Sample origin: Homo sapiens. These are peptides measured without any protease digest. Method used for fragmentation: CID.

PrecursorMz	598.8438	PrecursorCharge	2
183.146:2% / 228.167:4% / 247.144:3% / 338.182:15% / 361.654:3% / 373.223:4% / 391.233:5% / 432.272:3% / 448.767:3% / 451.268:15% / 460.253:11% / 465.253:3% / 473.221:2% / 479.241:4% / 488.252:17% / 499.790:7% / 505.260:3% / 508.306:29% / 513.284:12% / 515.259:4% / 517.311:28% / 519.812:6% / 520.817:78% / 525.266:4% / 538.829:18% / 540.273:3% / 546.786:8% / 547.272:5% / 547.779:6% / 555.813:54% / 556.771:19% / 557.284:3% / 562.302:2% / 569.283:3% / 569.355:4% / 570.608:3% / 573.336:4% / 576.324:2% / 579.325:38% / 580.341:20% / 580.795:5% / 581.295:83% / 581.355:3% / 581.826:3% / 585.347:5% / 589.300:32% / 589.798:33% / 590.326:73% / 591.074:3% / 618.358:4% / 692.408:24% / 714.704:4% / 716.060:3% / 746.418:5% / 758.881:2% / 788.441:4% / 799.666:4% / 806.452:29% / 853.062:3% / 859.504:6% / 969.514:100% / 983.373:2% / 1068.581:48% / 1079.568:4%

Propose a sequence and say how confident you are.
KVYNIQIRY (confidence 0.99)

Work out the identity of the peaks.
b(2) 228.167
y(2) 338.182
b(3)-H2O 373.223
b(3) 391.233
y(3) 451.268
b(4)-NH3 488.252
b(8)-NH3++ 499.790
b(8)++ 508.306
y(4)-NH3 562.302
y(4) 579.325
p-NH3++ 590.326
b(5) 618.358
y(5) 692.408
b(6) 746.418
y(6) 806.452
b(7) 859.504
y(7) 969.514
y(8) 1068.581

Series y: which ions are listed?
y2, y3, y4, y5, y6, y7 and y8.